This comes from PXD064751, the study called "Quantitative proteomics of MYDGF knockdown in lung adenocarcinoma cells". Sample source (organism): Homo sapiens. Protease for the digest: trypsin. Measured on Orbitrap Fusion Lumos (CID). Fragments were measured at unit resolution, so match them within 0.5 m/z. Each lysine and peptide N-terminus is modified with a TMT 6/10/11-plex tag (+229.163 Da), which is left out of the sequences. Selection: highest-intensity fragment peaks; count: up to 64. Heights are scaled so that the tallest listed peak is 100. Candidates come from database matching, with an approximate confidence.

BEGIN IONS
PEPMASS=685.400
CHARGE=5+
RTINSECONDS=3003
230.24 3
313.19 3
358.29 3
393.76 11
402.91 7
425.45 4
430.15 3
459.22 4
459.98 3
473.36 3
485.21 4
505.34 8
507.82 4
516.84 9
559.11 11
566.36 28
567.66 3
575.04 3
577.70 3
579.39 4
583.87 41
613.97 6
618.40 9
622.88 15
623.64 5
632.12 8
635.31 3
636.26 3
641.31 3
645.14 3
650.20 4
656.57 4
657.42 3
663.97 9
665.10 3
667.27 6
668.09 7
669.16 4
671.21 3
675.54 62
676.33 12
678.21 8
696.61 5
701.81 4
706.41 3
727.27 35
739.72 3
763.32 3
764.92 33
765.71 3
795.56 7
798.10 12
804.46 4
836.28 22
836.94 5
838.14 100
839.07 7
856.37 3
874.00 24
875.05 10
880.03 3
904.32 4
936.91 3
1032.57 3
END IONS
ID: ALAM[Oxidation]TALDVIFKPELLEGIREDFK (good, 90%)
Modifications: oxidation on M4
Elemental formula: C149[13C]12H263N32[15N]3O43S
Calculated monoisotopic mass: 3421.9503 Da
Bond coverage: 9 of 23
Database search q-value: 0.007
Protein: Xaa-Arg dipeptidase (PM20D2, Q8IYS1)
Organism: Homo sapiens
Measured neutral mass: 3421.964 Da
Identified fragments: 838.14 is y12^2 | 559.11 is y12^3 | 678.21 is y13^3 | 727.27 is y14^3 | 764.92 is y15^3 | 798.10 is y16^3 | 836.28 is y17^3 | 874.00 is y18^3 | 485.21 is b3 | 632.12 is b4 | 804.46 is b6 | 1032.57 is b8 | 516.84 is b8^2 | 566.36 is b9^2 | 622.88 is b10^2 | 505.34 is y2-H2O